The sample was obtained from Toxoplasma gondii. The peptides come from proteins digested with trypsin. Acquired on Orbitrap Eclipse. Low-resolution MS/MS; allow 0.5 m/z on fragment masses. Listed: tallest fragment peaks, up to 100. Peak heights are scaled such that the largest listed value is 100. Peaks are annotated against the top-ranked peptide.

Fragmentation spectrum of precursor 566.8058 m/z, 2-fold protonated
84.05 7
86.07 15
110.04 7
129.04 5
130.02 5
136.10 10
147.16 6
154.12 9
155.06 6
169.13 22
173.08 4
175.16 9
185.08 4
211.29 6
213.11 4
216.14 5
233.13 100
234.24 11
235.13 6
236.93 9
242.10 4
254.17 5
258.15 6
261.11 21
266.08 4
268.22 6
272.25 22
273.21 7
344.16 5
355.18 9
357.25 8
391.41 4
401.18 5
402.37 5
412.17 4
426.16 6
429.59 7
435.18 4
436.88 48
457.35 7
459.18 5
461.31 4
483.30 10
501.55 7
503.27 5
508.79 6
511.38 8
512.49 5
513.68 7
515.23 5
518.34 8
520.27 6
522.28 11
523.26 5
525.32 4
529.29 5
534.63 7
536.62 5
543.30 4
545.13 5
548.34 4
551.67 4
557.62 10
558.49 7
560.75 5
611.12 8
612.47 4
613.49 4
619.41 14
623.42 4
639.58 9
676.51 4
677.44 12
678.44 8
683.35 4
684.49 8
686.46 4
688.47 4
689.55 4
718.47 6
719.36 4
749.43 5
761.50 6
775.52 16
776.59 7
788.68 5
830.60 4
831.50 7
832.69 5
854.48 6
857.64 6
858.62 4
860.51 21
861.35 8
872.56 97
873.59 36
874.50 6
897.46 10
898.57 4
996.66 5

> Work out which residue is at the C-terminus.
Residue: lysine (K).

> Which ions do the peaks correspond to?
86.07 [imm. L/I], 147.16 [y1], 233.13 [a2], 234.24 [y2], 261.11 [b2], 436.88 [y9²⁺], 461.31 [y4], 518.34 [y5], 619.41 [y6], 718.47 [y7], 775.52 [y8], 776.59 [y8 isotope], 872.56 [y9], 873.59 [y9 isotope]

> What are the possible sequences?
M[+15.9949]LPGVTGVQSK (confidence 99%)